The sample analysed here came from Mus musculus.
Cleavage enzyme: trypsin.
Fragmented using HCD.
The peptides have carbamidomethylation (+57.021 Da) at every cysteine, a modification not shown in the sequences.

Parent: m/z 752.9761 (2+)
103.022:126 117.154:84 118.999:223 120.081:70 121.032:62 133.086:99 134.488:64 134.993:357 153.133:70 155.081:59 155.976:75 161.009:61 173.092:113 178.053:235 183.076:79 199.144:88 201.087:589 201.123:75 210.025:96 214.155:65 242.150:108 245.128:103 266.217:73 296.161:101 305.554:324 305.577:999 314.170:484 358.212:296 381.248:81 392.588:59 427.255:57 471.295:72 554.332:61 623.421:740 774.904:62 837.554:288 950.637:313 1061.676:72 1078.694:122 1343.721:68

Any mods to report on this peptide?
Affirmative: a heavy SILAC label on K13.

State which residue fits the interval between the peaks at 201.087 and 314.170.
The spacing comes out at 113.083. That corresponds to leucine or isoleucine (L/I), residue mass 113.084.

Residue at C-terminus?
Lysine, symbol K.

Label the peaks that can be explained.
120.081 [imm(F)], 153.133 [y1], 173.092 [a2], 183.076 [b2-H2O], 201.087 [b2], 214.155 [LQ-CO internal], 242.150 [LQ internal], 245.128 [PF internal], 266.217 [y2], 296.161 [b3-H2O], 314.170 [b3], 358.212 [IPF internal], 427.255 [b4], 471.295 [IPFL internal], 623.421 [y5], 837.554 [y7], 950.637 [y8], 1061.676 [y9-NH3], 1078.694 [y9]

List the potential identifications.
EALLQITIPFLLK(+6.02)
Confidence in the match: confident